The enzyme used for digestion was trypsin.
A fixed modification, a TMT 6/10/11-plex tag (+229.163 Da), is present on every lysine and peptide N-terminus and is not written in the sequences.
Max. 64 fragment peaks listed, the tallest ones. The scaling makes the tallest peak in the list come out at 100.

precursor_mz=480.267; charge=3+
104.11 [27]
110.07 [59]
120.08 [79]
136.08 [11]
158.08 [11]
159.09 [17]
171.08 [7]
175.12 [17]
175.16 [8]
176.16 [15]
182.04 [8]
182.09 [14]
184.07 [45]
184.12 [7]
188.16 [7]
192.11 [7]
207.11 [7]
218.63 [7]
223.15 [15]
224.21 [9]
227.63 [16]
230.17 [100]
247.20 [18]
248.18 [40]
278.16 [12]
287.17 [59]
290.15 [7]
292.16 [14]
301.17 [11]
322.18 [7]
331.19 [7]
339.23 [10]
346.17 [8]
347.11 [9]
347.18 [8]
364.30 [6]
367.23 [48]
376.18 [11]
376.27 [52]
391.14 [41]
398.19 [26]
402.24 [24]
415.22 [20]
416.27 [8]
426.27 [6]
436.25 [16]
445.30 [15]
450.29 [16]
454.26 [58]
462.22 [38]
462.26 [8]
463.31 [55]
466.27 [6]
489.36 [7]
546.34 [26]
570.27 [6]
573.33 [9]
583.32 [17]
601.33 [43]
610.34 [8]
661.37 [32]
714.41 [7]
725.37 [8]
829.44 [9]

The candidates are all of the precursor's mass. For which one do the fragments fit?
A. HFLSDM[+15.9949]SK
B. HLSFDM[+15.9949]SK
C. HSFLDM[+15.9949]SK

C (HSFLDM[+15.9949]SK). How many b and y ions does each candidate match? 9 for A, 9 for B and 13 for C.

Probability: 99%
Ions assigned:
  376.27 y(1)+
  463.31 y(2)+
  610.34 y(3)+
  725.37 y(4)+
  367.23 b(1)+
  184.12 b(1)++
  454.26 b(2)+
  227.63 b(2)++
  601.33 b(3)+
  301.17 b(3)++
  714.41 b(4)+
  829.44 b(5)+
  415.22 b(5)++
  445.30 y(2)-H2O+
  223.15 y(2)-H2O++
  546.34 y(3)-CH4SO+
  661.37 y(4)-CH4SO+
  436.25 b(2)-H2O+
  218.63 b(2)-H2O++
  583.32 b(3)-H2O+
  292.16 b(3)-H2O++
  339.23 a(1)+
  426.27 a(2)+
  573.33 a(3)+
  110.07 immonium H
  120.08 immonium F
  230.17 tag ion